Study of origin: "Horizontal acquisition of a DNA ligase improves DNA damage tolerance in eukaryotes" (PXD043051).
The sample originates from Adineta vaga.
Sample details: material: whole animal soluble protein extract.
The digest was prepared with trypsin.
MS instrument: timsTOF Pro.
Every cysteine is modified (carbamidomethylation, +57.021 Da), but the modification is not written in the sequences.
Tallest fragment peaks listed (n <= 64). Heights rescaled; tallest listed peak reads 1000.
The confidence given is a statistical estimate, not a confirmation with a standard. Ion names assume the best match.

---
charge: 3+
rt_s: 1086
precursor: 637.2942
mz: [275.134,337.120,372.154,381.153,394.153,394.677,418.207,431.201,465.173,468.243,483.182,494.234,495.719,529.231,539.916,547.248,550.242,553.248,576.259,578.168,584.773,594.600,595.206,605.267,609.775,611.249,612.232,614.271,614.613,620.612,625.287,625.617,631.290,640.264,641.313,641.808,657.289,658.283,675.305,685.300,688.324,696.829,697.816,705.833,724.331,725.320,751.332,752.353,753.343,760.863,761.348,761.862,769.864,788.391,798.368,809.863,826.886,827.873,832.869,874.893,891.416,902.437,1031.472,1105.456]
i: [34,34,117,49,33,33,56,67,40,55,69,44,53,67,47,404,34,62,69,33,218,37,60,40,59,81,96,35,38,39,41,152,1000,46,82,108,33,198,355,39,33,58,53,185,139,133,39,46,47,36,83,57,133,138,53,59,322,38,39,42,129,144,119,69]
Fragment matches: no ion series assigned
Peptide call: unknown
Neutral mass: 1908.861 Da